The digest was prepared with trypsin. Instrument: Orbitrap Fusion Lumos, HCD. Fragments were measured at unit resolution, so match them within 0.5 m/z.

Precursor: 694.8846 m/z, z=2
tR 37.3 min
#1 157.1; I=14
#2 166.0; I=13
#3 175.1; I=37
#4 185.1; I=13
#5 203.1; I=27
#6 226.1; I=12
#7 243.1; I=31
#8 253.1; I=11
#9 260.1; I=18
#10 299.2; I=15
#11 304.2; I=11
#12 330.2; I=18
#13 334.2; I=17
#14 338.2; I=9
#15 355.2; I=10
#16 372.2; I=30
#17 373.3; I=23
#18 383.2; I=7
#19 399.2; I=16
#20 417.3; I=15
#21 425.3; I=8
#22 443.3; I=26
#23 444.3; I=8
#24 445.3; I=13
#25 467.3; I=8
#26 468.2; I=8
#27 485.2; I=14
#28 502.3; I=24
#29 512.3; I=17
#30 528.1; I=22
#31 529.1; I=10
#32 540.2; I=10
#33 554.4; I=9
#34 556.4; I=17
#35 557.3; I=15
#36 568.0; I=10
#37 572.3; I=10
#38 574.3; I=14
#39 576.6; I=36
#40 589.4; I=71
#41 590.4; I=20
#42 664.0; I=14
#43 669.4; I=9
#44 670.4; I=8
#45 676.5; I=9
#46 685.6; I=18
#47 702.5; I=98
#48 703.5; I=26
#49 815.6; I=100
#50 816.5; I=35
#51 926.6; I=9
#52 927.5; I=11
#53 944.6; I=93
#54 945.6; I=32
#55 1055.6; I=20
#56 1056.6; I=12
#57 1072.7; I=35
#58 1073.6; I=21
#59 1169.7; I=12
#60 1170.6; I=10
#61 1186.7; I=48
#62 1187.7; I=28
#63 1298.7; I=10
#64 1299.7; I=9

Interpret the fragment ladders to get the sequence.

Precursor (2+) at m/z 694.8846: neutral mass 1387.755 Da.

y series, C-terminal residue first, counted from water plus a proton (19.018):
y2 260.1: +241.1 = a gap that fits K/Q + L/I (order open)
y4 502.3: +242.2 = a gap that fits E + L/I, or K/Q + N (order open)
y5 589.4: +87.1 = S
y6 702.5: +113.1 = L/I
y7 815.6: +113.1 = L/I
y8 944.6: +129.0 = E
y9 1072.7: +128.1 = K/Q
y10 1186.7: +114.0 = N
From the end of the y ladder to the whole peptide (MH+): 202.1 = a gap that fits A + M, or C + V, or D + S, or T + T (order open)

Take a proton (1.007) as the start and read the b series from the N-terminus:
b2 203.1: +202.1 = a gap that fits A + M, or C + V, or D + S, or T + T (order open)
b4 445.3: +242.2 = a gap that fits E + L/I, or K/Q + N (order open)
b5 574.3: +129.0 = E

These singly charged ions give only part of the sequence: (202.1 Da)N(K/Q)ELLS(242.2 Da)(241.1 Da). Each L may be isoleucine.

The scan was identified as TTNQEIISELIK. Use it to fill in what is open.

- TT: calculated 202.095, observed 202.1
- EL: calculated 242.127, observed 242.2
- IK: calculated 241.179, observed 241.1
Peptide mass: 1387.756 Da (calculated).

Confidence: secure
Annotated peaks: y2 (260.1) | y4 (502.3) | y5 (589.4) | y6 (702.5) | y7 (815.6) | y8 (944.6) | y9 (1072.7) | y10 (1186.7) | b2 (203.1) | b4 (445.3) | b5 (574.3) | y5-NH3 (572.3) | y8-H2O (926.6) | y9-NH3 (1055.6) | y10-NH3 (1169.7) | b2-H2O (185.1) | b3-H2O (299.2) | b6-H2O (669.4) | a2 (175.1) | a4 (417.3) | y5 isotope (590.4) | y6 isotope (703.5) | y7 isotope (816.5) | y8 isotope (945.6) | y9-NH3 isotope (1056.6) | y9 isotope (1073.6) | y10-NH3 isotope (1170.6) | y10 isotope (1187.7)